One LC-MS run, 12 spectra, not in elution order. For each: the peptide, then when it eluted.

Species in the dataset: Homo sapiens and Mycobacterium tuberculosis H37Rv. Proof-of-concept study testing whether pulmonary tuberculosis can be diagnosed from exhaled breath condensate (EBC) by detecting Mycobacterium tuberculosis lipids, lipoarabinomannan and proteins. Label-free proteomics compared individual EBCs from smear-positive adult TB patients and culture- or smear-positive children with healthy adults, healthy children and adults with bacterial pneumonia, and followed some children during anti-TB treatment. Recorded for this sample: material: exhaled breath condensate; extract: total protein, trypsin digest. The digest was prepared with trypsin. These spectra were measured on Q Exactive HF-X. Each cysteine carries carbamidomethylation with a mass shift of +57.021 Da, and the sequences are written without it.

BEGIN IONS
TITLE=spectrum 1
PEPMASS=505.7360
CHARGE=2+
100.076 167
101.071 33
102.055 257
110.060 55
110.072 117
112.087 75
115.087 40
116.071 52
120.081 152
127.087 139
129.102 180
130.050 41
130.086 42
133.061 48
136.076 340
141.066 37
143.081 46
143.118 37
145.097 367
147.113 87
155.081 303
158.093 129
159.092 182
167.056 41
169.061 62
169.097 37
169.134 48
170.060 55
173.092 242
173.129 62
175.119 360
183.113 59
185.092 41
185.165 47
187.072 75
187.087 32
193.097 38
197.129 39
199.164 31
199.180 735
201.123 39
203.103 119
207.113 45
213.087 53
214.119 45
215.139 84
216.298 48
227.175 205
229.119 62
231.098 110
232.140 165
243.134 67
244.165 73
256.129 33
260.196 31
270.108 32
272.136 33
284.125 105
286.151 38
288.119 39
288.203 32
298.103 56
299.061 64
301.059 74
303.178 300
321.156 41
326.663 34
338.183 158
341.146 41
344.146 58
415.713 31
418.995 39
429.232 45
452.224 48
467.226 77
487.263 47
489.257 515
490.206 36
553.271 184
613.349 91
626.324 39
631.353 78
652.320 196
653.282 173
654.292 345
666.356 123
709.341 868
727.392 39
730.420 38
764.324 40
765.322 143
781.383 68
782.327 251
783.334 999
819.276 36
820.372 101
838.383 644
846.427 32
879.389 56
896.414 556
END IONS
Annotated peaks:
immonium E: 102.06
immonium R-NH3: 112.09
immonium Y: 136.08
a2: 145.10
b2-H2O: 155.08
y1-NH3: 158.09
immonium W: 159.09
b2: 173.09
y1: 175.12
y2: 232.14
int(TEG-H2O): 270.11
b3-H2O: 284.13
y3-NH3: 286.15
int(TEG): 288.12
y3: 303.18
y5^2: 326.66
b4-H2O: 341.15
y4: 489.26
y5: 652.32
y6: 709.34
y7-H2O: 820.37
y7: 838.38
Top candidate: ATEGYWAGR
Conf.: 0.99
Elution time: 22.4 minutes

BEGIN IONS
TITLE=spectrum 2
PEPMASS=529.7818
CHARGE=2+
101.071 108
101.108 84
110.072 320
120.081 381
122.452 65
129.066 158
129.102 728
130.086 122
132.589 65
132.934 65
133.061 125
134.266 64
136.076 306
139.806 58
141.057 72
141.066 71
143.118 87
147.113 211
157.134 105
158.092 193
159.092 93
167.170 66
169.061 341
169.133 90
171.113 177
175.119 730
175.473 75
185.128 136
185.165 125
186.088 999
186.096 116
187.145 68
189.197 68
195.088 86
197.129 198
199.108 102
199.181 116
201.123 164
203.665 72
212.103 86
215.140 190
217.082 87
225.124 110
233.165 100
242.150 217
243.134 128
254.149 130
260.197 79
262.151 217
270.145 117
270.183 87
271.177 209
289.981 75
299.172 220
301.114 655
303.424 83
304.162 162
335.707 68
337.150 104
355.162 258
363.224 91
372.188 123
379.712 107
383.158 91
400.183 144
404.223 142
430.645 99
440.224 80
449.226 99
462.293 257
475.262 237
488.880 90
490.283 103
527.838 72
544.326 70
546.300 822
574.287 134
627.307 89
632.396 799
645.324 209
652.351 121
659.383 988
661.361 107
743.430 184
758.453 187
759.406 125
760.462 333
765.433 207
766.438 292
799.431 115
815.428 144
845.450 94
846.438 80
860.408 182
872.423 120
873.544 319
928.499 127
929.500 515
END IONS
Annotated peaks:
a2: 158.09
b2-NH3: 169.06
y1: 175.12
b2: 186.09
b3: 301.11
a4: 372.19
b4-NH3: 383.16
b4: 400.18
y4: 404.22
y5: 475.26
y6: 546.30
y7: 659.38
y8: 758.45
Top candidate: ANDVIAAATGR
Conf.: 0.99
Elution time: 25.8 minutes

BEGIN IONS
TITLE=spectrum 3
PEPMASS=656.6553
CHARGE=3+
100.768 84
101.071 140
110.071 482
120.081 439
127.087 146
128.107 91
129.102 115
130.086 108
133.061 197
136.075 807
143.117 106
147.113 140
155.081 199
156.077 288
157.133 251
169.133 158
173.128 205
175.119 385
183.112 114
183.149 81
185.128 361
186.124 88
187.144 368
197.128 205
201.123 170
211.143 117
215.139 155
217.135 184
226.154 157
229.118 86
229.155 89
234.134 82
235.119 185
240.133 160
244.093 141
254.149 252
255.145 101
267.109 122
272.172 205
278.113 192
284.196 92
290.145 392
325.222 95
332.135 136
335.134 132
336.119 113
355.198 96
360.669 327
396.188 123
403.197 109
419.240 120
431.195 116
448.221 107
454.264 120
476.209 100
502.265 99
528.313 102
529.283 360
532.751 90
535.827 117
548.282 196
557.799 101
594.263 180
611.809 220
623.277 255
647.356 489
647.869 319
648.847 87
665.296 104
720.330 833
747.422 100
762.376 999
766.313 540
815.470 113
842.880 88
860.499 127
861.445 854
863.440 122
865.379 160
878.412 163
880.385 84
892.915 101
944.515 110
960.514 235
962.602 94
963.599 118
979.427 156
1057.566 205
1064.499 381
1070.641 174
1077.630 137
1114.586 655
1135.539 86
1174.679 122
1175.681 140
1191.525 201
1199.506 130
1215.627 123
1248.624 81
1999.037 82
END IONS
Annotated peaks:
immonium Q: 101.07
immonium H: 110.07
immonium F: 120.08
a2: 157.13
y1: 175.12
b2: 185.13
b3: 284.20
y2: 290.15
y6^2: 360.67
y7^2: 396.19
int(PFAD): 431.20
y4: 476.21
b10^2: 532.75
y5: 623.28
y6: 720.33
y15^2: 842.88
b10: 1064.50
y11: 1191.53
b12: 1248.62
Top candidate: LAVLDQHGDDLAPFADDR
Conf.: 0.99
Elution time: 49.5 minutes

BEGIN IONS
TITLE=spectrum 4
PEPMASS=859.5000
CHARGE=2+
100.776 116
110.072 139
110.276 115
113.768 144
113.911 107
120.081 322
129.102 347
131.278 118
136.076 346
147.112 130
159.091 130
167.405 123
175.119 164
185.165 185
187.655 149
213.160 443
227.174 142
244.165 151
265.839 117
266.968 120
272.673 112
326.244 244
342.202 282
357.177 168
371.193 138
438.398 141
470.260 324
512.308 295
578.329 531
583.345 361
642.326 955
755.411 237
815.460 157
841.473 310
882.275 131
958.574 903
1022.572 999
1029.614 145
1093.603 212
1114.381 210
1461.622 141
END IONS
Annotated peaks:
y1-H2O: 129.10
y1: 147.11
a2: 185.17
b2: 213.16
y2: 244.17
b3: 326.24
int(LLD): 342.20
int(LDAA): 371.19
y6-CH4SO: 578.33
y6: 642.33
y7: 755.41
y10-CH4SO: 958.57
y10: 1022.57
y11-CH4SO: 1029.61
y11: 1093.60
Top candidate: VILLDAAPAVLPPM[Oxidation]GPK
Conf.: 0.99
Elution time: 61.3 minutes

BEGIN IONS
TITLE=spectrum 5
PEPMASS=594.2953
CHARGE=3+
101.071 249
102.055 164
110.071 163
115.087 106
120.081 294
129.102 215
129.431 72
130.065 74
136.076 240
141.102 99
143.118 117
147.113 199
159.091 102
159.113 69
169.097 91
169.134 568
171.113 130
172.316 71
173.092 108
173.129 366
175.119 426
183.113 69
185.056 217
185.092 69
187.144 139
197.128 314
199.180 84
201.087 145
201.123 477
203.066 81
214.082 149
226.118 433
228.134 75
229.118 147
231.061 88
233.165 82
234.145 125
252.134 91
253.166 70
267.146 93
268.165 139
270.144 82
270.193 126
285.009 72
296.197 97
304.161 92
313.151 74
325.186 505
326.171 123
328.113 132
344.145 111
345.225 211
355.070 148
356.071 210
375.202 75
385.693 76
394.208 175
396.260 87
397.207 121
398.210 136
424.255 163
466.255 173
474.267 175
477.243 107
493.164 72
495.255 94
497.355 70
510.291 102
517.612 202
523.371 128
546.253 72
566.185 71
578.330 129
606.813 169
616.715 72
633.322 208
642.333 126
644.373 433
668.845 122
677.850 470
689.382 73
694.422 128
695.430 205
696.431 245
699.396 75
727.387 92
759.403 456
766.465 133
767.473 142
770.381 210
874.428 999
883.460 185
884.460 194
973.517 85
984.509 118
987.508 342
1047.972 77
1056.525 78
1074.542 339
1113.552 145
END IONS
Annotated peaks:
immonium E: 102.06
immonium H: 110.07
y1: 175.12
a2: 203.07
b2: 231.06
y2: 304.16
b3: 328.11
y6^2: 385.69
y14^3: 517.61
y10^2: 606.81
y5: 633.32
y11^2: 642.33
y12-H2O^2: 668.85
y12^2: 677.85
y13^2: 727.39
y6: 770.38
y7: 883.46
y7 13C: 884.46
y8: 984.51
y9: 1113.55
Top candidate: DDPVAAVETLHTVEER
Conf.: 0.99
Elution time: 44.0 minutes

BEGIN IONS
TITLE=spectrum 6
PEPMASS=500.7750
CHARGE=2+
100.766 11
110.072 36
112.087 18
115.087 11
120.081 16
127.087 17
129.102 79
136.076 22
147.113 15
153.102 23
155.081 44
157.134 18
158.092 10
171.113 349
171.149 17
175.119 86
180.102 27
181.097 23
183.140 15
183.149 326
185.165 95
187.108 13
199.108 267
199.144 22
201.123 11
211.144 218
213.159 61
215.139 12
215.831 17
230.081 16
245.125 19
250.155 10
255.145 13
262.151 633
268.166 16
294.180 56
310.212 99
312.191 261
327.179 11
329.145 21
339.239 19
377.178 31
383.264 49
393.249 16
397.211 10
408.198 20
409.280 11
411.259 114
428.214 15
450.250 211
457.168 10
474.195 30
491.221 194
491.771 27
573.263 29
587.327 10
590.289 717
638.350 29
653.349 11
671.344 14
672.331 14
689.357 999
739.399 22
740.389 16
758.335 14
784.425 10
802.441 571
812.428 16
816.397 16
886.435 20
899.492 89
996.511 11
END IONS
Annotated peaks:
immonium R-NH3: 112.09
y1-NH3: 158.09
a2: 171.11
int(VV-CO): 171.15
y1: 175.12
b2-H2O: 181.10
int(PI-CO): 183.15
int(IV-CO): 185.17
b2: 199.11
int(VV): 199.14
int(PI): 211.14
int(IV): 213.16
y2-NH3: 245.13
y2: 262.15
b3-H2O: 294.18
int(PIV): 310.21
b3: 312.19
int(VND): 329.15
y3: 377.18
a4: 383.26
b4-H2O: 393.25
int(PIVV): 409.28
b4: 411.26
int(VVND): 428.21
y8^2: 450.25
y4-NH3: 474.20
y4: 491.22
precursor-H2O^2: 491.77
y5-NH3: 573.26
y5: 590.29
int(PIVVND): 638.35
y6-H2O: 671.34
y6-NH3: 672.33
y6: 689.36
b7: 739.40
y7-H2O: 784.43
y7: 802.44
y8: 899.49
Top candidate: TPIVVNDSR
Conf.: 0.99
Elution time: 19.7 minutes

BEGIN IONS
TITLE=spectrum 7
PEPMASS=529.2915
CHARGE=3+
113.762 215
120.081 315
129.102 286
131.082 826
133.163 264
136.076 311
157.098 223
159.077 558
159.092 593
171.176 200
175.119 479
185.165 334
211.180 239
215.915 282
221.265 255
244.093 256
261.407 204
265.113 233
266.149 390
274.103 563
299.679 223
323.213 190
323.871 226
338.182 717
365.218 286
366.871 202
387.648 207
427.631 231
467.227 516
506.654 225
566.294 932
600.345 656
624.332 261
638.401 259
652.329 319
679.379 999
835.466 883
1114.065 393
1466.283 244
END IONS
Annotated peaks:
int(VG-CO): 129.10
a2: 131.08
immonium Y: 136.08
int(VG): 157.10
b2: 159.08
y1: 175.12
int(PPA): 266.15
b3: 274.10
y2: 338.18
int(PPAV): 365.22
y3: 467.23
y4: 566.29
y11^2: 600.35
a7: 624.33
b7: 652.33
y5: 679.38
y7: 835.47
Top candidate: SADLPPAVGVLVEYR
Conf.: 0.99
Elution time: 63.3 minutes

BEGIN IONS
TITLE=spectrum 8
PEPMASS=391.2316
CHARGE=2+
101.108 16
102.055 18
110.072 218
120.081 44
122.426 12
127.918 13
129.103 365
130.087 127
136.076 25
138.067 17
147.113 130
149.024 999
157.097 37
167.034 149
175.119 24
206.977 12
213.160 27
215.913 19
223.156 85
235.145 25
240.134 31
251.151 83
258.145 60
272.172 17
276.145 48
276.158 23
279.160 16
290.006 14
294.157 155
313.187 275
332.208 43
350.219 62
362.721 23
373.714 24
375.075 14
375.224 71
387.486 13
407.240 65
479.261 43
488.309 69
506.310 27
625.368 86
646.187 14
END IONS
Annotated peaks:
immonium K: 101.11
immonium E: 102.06
immonium H: 110.07
a2: 129.10
y1-NH3: 130.09
y1: 147.11
b2: 157.10
int(IV): 213.16
int(HI-CO): 223.16
int(HI): 251.15
y2-H2O: 258.15
b3-H2O: 276.15
y2: 276.16
b3: 294.16
y5^2: 313.19
int(VHI): 350.22
y6^2: 362.72
y3: 375.22
b4: 407.24
int(HIVE): 479.26
y4: 488.31
b5: 506.31
y5: 625.37
Top candidate: GVHIVEK
Conf.: 0.99
Elution time: 14.8 minutes

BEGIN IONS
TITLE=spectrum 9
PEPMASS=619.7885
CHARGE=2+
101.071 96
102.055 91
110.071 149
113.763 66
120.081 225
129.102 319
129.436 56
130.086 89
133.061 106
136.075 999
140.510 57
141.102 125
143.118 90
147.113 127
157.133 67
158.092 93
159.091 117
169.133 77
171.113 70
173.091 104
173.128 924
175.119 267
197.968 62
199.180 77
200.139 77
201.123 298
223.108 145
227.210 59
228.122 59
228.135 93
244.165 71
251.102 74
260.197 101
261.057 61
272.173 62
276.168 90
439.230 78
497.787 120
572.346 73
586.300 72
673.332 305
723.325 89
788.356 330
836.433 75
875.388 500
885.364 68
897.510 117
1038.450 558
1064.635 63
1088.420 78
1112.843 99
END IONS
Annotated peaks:
immonium F: 120.08
immonium Y: 136.08
y1-NH3: 158.09
a2: 173.13
y1: 175.12
b2: 201.12
int(YS-CO): 223.11
int(YS): 251.10
y2: 276.17
y3: 439.23
y4: 586.30
y5: 673.33
y6: 788.36
y7: 875.39
y8: 1038.45
Top candidate: SLYSDSFYTR
Conf.: 0.99
Elution time: 38.2 minutes

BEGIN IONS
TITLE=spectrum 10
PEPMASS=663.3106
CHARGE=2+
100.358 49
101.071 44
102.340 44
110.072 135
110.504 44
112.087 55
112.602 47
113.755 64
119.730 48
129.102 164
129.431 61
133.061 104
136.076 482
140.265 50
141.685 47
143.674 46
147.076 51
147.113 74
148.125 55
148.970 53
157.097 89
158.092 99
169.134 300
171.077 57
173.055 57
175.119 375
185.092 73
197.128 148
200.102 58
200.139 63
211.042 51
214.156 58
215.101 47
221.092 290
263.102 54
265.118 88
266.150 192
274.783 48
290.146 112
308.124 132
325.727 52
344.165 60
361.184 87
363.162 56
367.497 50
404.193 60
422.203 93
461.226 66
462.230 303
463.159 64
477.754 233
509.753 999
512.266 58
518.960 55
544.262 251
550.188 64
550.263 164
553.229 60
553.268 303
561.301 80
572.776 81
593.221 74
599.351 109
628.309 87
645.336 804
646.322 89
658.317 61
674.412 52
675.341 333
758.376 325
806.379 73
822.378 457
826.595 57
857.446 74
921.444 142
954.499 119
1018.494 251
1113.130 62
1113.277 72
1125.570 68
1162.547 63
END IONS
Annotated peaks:
immonium R-NH3: 112.09
immonium Y: 136.08
int(SP-CO): 157.10
y1-NH3: 158.09
int(PV-CO): 169.13
y1: 175.12
int(SP): 185.09
int(PV): 197.13
b2: 221.09
y2: 290.15
b3: 308.12
int(PVM[Oxidation]): 344.17
y3: 361.18
y8^2: 461.23
y4: 462.23
y9-CH4SO^2: 477.75
y9^2: 509.75
y10^2: 553.27
y5: 561.30
y11-H2O^2: 572.78
y6-NH3: 658.32
y6: 675.34
y7-CH4SO: 758.38
y7: 822.38
y8-CH4SO: 857.45
y8: 921.44
y9-CH4SO: 954.50
y9: 1018.49
y11: 1162.55
Top candidate: YGSPVM[Oxidation]NVTADR
Conf.: 0.99
Elution time: 23.3 minutes

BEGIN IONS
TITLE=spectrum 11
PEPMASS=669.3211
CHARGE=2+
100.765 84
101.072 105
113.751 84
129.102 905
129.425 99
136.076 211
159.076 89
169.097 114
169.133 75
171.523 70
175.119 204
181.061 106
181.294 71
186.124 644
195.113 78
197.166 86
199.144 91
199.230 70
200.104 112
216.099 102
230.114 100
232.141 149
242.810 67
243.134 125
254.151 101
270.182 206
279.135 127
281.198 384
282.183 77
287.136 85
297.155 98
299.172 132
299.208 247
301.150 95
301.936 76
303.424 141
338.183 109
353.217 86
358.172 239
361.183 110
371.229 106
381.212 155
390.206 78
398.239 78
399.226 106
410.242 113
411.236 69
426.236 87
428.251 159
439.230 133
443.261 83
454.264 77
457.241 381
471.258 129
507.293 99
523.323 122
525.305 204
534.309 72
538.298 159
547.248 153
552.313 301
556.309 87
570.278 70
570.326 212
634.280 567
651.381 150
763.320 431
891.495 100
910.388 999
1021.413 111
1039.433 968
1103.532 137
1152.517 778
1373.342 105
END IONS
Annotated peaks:
b2-NH3: 169.10
y1: 175.12
b2: 186.12
y2: 232.14
int(LE): 243.13
b3-H2O: 281.20
b3-NH3: 282.18
b3: 299.21
int(KLE-H2O): 353.22
y3: 361.18
int(KLE): 371.23
b4-H2O: 410.24
b4: 428.25
y5: 547.25
y6: 634.28
y7: 763.32
y8: 910.39
y9-H2O: 1021.41
y9: 1039.43
y10: 1152.52
Top candidate: GKLEFESGEEGR
Conf.: 0.99
Elution time: 19.1 minutes

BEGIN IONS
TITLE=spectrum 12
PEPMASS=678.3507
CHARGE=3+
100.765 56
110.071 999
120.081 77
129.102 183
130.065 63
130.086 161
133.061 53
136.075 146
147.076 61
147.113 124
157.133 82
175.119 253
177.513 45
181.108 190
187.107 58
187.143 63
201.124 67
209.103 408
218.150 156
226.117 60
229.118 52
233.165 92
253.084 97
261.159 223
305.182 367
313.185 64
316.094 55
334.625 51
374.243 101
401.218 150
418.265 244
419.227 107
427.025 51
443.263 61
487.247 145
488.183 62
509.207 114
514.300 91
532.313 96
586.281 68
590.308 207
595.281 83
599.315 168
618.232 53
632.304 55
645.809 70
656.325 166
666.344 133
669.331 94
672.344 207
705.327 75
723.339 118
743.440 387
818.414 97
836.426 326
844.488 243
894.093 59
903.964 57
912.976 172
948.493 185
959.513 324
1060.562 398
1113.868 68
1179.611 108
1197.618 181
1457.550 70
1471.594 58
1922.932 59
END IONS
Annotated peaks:
immonium H: 110.07
y1: 175.12
a2: 181.11
int(DL-CO): 201.12
b2: 209.10
int(DL): 229.12
b9^2: 487.25
b5: 509.21
b11-H2O^2: 586.28
y11-H2O^2: 590.31
b11^2: 595.28
y11^2: 599.32
b12^2: 645.81
precursor-H2O^3: 672.34
b7-H2O: 705.33
b7: 723.34
y7: 743.44
b8-H2O: 818.41
b8: 836.43
y8: 844.49
y17-H2O^2: 903.96
y17^2: 912.98
y18^2: 948.49
y9: 959.51
y10: 1060.56
y11-H2O: 1179.61
y11: 1197.62
Top candidate: HAGQDLTLHTDTPSTIAVR
Conf.: 0.99
Elution time: 30.0 minutes